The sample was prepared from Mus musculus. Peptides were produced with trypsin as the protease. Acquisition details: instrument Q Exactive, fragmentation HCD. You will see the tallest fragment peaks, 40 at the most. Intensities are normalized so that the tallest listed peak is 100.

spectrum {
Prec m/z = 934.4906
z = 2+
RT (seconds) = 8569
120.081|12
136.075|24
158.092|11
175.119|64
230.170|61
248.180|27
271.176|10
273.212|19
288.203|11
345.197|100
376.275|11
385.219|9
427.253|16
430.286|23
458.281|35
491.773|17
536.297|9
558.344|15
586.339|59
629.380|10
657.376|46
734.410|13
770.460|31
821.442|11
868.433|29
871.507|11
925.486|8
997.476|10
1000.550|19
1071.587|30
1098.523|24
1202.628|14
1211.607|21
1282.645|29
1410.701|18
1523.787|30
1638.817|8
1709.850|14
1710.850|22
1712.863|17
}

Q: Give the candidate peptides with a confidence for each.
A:
  [TMT6plex]-DLQALTEAMYTNLR	0.99

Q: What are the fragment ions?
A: y1 at 175.119; y2 at 288.203; y7 at 868.433; y8 at 997.476; y9 at 1098.523; y10 at 1211.607; y11 at 1282.645; y12 at 1410.701; y13 at 1523.787; b1 at 345.197; b2 at 458.281; b3 at 586.339; b4 at 657.376; b5 at 770.460; b6 at 871.507; b7 at 1000.550; b8 at 1071.587; b9 at 1202.628; y1-NH3 at 158.092; y2-NH3 at 271.176; y3-NH3 at 385.219; a2 at 430.286; a3 at 558.344; a4 at 629.380; precursor-H2O^2 at 925.486; immonium Y at 136.075; tag ion at 230.170

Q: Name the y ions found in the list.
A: y1, y2, y7, y8, y9, y10, y11, y12 and y13.

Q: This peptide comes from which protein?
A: Prostacyclin synthase (Ptgis, O35074), residues 133 to 146.